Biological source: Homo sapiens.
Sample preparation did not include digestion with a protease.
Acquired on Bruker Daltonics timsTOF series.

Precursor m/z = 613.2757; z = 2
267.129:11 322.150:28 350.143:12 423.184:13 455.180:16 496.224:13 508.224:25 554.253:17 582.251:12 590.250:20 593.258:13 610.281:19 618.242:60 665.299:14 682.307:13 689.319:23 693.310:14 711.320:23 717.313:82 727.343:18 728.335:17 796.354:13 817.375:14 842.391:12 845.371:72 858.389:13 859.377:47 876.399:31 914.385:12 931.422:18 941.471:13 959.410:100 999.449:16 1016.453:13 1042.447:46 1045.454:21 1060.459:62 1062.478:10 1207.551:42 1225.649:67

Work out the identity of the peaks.
267.129 (y2 +TF), 876.399 (y7), 1062.478 (y8 +W), 350.143 (b2 +YW), 618.242 (b4 +MH), 717.313 (b5 +V), 845.371 (b6 +Q), 423.184 (b6++), 959.410 (b7 +N), 1060.459 (b8 +T), 727.343 (y6-H2O), 728.335 (y6-NH3), 858.389 (y7-H2O), 859.377 (y7-NH3), 1045.454 (y8-NH3), 1042.447 (b8-H2O), 322.150 (a2), 590.250 (a4), 689.319 (a5), 817.375 (a6), 931.422 (a7), 455.180 (internal WMH), 496.224 (internal MHVQ), 554.253 (internal WMHV)

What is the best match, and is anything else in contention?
{"YWMHVQNTF": "99%"}

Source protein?
Kelch-like protein 24 (KLHL24, Q6TFL4), residues 523 to 531.

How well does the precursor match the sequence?
The theoretical value, m/z 613.2766, yields a relative error of -1.4 ppm.